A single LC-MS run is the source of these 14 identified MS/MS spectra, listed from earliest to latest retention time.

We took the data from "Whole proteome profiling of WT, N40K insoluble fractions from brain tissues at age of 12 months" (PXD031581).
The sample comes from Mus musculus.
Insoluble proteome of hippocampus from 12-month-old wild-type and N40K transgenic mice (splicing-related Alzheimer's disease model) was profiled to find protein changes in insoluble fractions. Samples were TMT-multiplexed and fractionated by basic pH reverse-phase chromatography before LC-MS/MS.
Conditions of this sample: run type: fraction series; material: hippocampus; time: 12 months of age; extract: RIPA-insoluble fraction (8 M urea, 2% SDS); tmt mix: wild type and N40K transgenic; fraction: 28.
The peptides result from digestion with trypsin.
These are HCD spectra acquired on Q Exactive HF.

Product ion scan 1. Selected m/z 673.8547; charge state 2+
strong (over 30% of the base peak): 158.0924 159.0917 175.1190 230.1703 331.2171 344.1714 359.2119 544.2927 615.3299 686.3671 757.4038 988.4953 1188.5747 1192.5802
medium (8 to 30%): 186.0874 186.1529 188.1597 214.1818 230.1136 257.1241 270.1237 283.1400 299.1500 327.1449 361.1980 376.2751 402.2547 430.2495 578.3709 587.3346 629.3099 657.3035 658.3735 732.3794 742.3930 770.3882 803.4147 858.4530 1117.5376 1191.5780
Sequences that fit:
  [TMT6plex]-EANAAATQWR, probability 99%
Explained intensity: 73%
Bond coverage: 9 of 9
Matched peaks: 158.0924 (y1-NH3), 159.0917 (Imm-W), 175.1190 (y1), 186.0874 (AN internal), 230.1136 (TQ internal), 230.1703 (tag ion), 257.1241 (ANA internal), 331.2171 (a1), 344.1714 (y2-NH3), 359.2119 (b1), 361.1980 (y2), 402.2547 (a2), 430.2495 (b2), 544.2927 (b3), 587.3346 (a4), 615.3299 (b4), 658.3735 (a5), 686.3671 (b5), 732.3794 (y6), 757.4038 (b6), 803.4147 (y7), 858.4530 (b7), 988.4953 (y9)

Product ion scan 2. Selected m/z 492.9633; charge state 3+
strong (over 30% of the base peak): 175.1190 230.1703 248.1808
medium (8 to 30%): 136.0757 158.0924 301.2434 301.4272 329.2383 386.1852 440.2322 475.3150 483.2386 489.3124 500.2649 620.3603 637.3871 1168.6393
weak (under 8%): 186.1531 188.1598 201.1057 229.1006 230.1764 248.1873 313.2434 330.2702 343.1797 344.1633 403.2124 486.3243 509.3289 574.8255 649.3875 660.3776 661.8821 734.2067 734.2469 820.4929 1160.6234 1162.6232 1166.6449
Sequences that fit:
  [TMT6plex]-VYQK[TMT6plex]PPMR, probability 99%
Explained intensity: 59%
Bond coverage: 5 of 7
Matched peaks: 136.0757 (Imm-Y), 158.0924 (y1-NH3), 175.1190 (y1), 230.1703 (tag ion), 301.2434 (a1), 329.2383 (b1), 386.1852 (y3-NH3), 403.2124 (y3), 483.2386 (y4-NH3), 489.3124 (b4^2), 500.2649 (y4), 574.8255 (y7^2), 620.3603 (b3), 649.3875 (YQK[TMT6plex] internal)

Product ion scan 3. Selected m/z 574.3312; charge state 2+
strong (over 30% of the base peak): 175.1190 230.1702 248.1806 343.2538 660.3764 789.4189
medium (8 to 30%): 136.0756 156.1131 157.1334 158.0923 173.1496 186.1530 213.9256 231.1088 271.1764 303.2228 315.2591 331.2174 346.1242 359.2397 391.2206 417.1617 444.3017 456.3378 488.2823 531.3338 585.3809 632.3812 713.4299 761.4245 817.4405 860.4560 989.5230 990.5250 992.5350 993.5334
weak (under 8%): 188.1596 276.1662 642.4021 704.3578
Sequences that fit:
  [TMT6plex]-TLSEEAIR, probability 99%
Explained intensity: 59%
Bond coverage: 7 of 7
Matched peaks: 158.0923 (y1-NH3), 175.1190 (y1), 230.1702 (tag ion), 271.1764 (y2-NH3), 303.2228 (a1), 331.2174 (b1), 346.1242 (SEE internal), 359.2397 (y3), 417.1617 (SEEA internal), 444.3017 (b2), 488.2823 (y4), 531.3338 (b3), 632.3812 (a4), 660.3764 (b4), 704.3578 (y6), 761.4245 (a5), 789.4189 (b5), 817.4405 (y7), 860.4560 (b6)

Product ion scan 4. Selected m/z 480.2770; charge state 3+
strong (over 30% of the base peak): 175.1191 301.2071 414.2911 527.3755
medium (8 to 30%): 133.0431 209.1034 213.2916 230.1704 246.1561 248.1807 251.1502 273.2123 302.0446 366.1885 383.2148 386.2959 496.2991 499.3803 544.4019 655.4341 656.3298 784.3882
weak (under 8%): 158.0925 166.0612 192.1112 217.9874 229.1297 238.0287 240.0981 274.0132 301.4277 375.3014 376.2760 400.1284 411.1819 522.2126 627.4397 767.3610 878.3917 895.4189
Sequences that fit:
  [TMT6plex]-ALLQQC[Carbamidomethyl]LHAR, probability 99%
Explained intensity: 83%
Bond coverage: 9 of 9
Matched peaks: 133.0431 (Imm-C(cam)), 158.0925 (y1-NH3), 175.1191 (y1), 192.1112 (y3^2), 209.1034 (HA internal), 229.1297 (y2-NH3), 230.1704 (tag ion), 246.1561 (y2), 251.1502 (LH internal), 273.2123 (a1), 301.2071 (b1), 366.1885 (y3-NH3), 383.2148 (y3), 386.2959 (a2), 411.1819 (C[Carbamidomethyl]LH internal), 414.2911 (b2), 496.2991 (y4), 499.3803 (a3), 527.3755 (b3), 627.4397 (a4), 655.4341 (b4), 656.3298 (y5), 767.3610 (y6-NH3), 784.3882 (y6), 895.4189 (y7-NH3)

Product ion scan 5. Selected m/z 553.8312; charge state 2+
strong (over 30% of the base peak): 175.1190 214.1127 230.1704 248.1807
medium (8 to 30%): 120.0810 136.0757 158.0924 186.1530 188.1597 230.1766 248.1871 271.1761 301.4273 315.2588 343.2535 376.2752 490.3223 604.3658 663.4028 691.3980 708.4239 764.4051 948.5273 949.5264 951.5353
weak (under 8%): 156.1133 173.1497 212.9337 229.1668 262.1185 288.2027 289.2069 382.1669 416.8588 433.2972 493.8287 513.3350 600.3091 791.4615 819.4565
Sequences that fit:
  [TMT6plex]-LFNSQLR, probability 99%
Explained intensity: 52%
Bond coverage: 6 of 6
Matched peaks: 120.0810 (Imm-F), 158.0924 (y1-NH3), 175.1190 (y1), 230.1704 (tag ion), 271.1761 (y2-NH3), 288.2027 (y2), 315.2588 (a1), 343.2535 (b1), 490.3223 (b2), 600.3091 (y5-NH3), 604.3658 (b3), 663.4028 (a4), 691.3980 (b4), 764.4051 (y6), 791.4615 (a5), 819.4565 (b5)

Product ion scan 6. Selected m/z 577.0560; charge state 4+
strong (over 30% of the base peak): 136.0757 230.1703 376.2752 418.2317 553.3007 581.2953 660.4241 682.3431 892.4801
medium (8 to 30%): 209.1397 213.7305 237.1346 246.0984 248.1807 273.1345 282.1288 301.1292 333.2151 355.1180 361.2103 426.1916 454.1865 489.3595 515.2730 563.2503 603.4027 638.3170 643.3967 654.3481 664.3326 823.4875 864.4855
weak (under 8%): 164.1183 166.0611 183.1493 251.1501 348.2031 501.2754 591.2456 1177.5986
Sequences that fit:
  [TMT6plex]-MGYTPLHVGC[Carbamidomethyl]HYGNIK[TMT6plex], probability 99%
Explained intensity: 86%
Bond coverage: 12 of 15
Matched peaks: 136.0757 (Imm-Y), 209.1397 (HV-CO internal), 230.1703 (tag ion), 237.1346 (HV internal), 251.1501 (LH internal), 273.1345 (HY-CO internal), 301.1292 (HY internal), 333.2151 (a1), 348.2031 (PLH internal), 355.1180 (GC[Carbamidomethyl]H internal), 361.2103 (b1), 376.2752 (y1), 418.2317 (b2), 454.1865 (HVGC[Carbamidomethyl] internal), 489.3595 (y2), 515.2730 (b7^2), 553.3007 (a3), 581.2953 (b3), 603.4027 (y3), 643.3967 (y4-NH3), 654.3481 (a4), 660.4241 (y4), 664.3326 (b4-H2O), 682.3431 (b4), 823.4875 (y5), 864.4855 (a6), 892.4801 (b6), 1177.5986 (y8)

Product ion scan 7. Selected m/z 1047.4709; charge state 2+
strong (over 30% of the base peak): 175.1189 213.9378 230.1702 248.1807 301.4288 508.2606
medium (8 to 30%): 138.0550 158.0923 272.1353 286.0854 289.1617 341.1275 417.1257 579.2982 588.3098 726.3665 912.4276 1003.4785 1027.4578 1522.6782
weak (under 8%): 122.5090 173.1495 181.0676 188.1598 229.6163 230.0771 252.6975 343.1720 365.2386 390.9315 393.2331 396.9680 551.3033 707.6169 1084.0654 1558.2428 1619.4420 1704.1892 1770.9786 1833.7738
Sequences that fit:
  [TMT6plex]-YDAFGEDSSSAM[Oxidation]GIENR, probability 99%
Explained intensity: 50%
Bond coverage: 9 of 16
Matched peaks: 158.0923 (y1-NH3), 175.1189 (y1), 230.1702 (tag ion), 272.1353 (y2-NH3), 289.1617 (y2), 365.2386 (a1), 393.2331 (b1), 508.2606 (b2), 551.3033 (a3), 579.2982 (b3), 588.3098 (y5), 726.3665 (b4), 912.4276 (b6), 1003.4785 (y10-CH4SO), 1027.4578 (b7), 1522.6782 (y15-CH4SO)

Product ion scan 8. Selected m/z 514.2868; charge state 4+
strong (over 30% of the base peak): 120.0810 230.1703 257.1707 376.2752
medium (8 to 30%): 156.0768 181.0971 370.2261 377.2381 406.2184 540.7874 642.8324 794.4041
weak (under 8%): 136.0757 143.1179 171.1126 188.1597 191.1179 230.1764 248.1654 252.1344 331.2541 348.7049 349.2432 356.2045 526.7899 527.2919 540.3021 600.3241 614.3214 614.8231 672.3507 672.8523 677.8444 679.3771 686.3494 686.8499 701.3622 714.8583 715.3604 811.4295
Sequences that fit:
  [TMT6plex]-FYRDPTAFGSGIHK[TMT6plex], probability 99%
Explained intensity: 79%
Bond coverage: 11 of 13
Matched peaks: 120.0810 (Imm-F), 136.0757 (Imm-Y), 143.1179 (GI-CO internal), 171.1126 (GI internal), 230.1703 (tag ion), 257.1707 (y2^2), 348.7049 (b3^2), 349.2432 (a1), 376.2752 (y1), 377.2381 (b1), 406.2184 (b4^2), 540.3021 (b2), 540.7874 (b7^2), 614.3214 (b8^2), 614.8231 (b8^2 M+1), 642.8324 (b9^2), 679.3771 (b3-NH3), 686.3494 (b10^2), 686.8499 (b10^2 M+1), 714.8583 (b11^2), 715.3604 (b11^2 M+1), 794.4041 (b4-NH3), 811.4295 (b4)

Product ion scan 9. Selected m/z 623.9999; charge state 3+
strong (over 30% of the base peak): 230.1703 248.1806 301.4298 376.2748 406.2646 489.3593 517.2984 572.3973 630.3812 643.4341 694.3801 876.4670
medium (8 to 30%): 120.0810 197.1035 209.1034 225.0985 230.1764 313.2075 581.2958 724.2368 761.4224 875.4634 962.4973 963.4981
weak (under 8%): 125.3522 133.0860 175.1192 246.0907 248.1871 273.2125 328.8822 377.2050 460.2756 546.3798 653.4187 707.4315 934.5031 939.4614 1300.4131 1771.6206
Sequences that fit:
  [TMT6plex]-M[Oxidation]FGLMNSHAM[Oxidation]LK[TMT6plex], probability 98%
Explained intensity: 61%
Bond coverage: 7 of 11
Matched peaks: 120.0810 (Imm-F), 230.1703 (tag ion), 376.2748 (y1), 377.2050 (b1), 460.2756 (b2-CH4SO), 489.3593 (y2), 517.2984 (b3-CH4SO), 572.3973 (y3-CH4SO), 581.2958 (b3), 630.3812 (b4-CH4SO), 643.4341 (y4-CH4SO), 694.3801 (b4), 707.4315 (y4), 761.4224 (b5-CH4SO), 875.4634 (b6-CH4SO), 939.4614 (b6), 962.4973 (b7-CH4SO)

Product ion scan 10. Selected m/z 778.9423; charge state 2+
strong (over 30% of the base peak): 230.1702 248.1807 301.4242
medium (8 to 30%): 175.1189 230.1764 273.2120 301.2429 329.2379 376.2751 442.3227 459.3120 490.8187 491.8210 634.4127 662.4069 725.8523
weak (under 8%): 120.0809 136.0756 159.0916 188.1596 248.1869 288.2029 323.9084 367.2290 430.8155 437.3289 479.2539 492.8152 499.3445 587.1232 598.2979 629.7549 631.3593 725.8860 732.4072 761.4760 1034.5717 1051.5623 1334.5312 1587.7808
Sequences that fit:
  [TMT6plex]-VLGYVTGDM[Oxidation]K[TMT6plex], probability 99%
Explained intensity: 51%
Bond coverage: 7 of 9
Matched peaks: 136.0756 (Imm-Y), 230.1702 (tag ion), 301.2429 (a1), 329.2379 (b1), 376.2751 (y1), 442.3227 (b2), 459.3120 (y2-CH4SO), 499.3445 (b3), 631.3593 (y4-CH4SO), 634.4127 (a4), 662.4069 (b4), 732.4072 (y5-CH4SO), 761.4760 (b5), 1034.5717 (b8), 1051.5623 (y8-CH4SO)

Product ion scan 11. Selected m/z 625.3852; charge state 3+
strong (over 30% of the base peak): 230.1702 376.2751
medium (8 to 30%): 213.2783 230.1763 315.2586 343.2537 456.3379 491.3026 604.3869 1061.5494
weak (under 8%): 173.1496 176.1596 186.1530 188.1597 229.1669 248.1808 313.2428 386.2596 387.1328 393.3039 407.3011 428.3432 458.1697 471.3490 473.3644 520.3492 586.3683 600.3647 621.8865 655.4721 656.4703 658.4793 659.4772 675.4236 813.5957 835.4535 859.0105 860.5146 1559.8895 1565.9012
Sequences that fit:
  [TMT6plex]-LLK[TMT6plex]PEC[Carbamidomethyl]ALDK[TMT6plex], probability 99%
Explained intensity: 71%
Bond coverage: 8 of 9
Matched peaks: 230.1702 (tag ion), 315.2586 (a1), 343.2537 (b1), 376.2751 (y1), 387.1328 (PEC[Carbamidomethyl] internal), 407.3011 (b3^2), 428.3432 (a2), 456.3379 (b2), 458.1697 (PEC[Carbamidomethyl]A internal), 471.3490 (LK[TMT6plex] internal), 491.3026 (y2), 520.3492 (b5^2), 600.3647 (b6^2), 604.3869 (y3), 675.4236 (y4), 813.5957 (b3), 835.4535 (y5), 1061.5494 (y7)

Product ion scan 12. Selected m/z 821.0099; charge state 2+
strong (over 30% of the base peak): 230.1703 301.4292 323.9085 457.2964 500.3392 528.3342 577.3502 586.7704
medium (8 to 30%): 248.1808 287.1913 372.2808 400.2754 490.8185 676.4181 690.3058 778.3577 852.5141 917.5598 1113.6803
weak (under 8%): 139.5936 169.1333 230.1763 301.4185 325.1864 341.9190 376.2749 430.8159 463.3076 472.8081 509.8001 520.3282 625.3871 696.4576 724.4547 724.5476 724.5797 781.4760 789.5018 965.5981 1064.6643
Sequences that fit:
  [TMT6plex]-GLGAPVGALVGGSK[TMT6plex], probability 99%
Explained intensity: 56%
Bond coverage: 13 of 13
Matched peaks: 230.1703 (tag ion), 287.1913 (b1), 325.1864 (GAPV internal), 372.2808 (a2), 376.2749 (y1), 400.2754 (b2), 457.2964 (b3), 463.3076 (y2), 500.3392 (a4), 520.3282 (y3), 528.3342 (b4), 577.3502 (y4), 625.3871 (b5), 676.4181 (y5), 696.4576 (a6), 724.4547 (b6), 781.4760 (b7), 789.5018 (y6), 852.5141 (b8), 917.5598 (y8), 965.5981 (b9), 1064.6643 (b10), 1113.6803 (y10)

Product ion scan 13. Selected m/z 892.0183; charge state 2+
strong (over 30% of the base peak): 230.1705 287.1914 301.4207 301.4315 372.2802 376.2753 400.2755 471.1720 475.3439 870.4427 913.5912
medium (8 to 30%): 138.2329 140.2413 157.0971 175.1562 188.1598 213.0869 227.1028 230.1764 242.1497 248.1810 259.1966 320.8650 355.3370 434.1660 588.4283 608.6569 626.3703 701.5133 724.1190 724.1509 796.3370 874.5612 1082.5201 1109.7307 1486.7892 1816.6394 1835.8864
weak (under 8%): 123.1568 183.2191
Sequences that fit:
  [TMT6plex]-GLPEEDPDIIVK[TMT6plex], probability 99%
Explained intensity: 68%
Bond coverage: 8 of 11
Matched peaks: 213.0869 (DP internal), 227.1028 (PE internal), 230.1705 (tag ion), 259.1966 (a1), 287.1914 (b1), 372.2802 (a2), 376.2753 (y1), 400.2755 (b2), 471.1720 (PEED internal), 475.3439 (y2), 588.4283 (y3), 626.3703 (b4), 701.5133 (y4), 870.4427 (b6), 913.5912 (y6), 1082.5201 (b8)

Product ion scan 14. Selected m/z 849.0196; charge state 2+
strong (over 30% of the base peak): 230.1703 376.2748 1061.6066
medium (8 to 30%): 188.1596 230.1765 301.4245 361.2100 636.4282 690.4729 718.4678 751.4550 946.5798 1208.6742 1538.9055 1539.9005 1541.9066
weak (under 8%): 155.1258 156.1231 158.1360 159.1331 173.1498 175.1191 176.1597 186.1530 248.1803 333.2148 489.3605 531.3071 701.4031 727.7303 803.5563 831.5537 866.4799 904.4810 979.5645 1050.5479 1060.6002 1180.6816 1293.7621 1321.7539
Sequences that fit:
  [TMT6plex]-MK[TMT6plex]LDDFIK[TMT6plex], probability 99%
Explained intensity: 70%
Bond coverage: 7 of 7
Matched peaks: 230.1703 (tag ion), 333.2148 (a1), 361.2100 (b1), 376.2748 (y1), 489.3605 (y2), 531.3071 (b5^2), 636.4282 (y3), 690.4729 (a2), 701.4031 (K[TMT6plex]LDD internal), 718.4678 (b2), 751.4550 (y4), 803.5563 (a3), 831.5537 (b3), 866.4799 (y5), 946.5798 (b4), 979.5645 (y6), 1061.6066 (b5), 1180.6816 (a6), 1208.6742 (b6), 1293.7621 (a7), 1321.7539 (b7)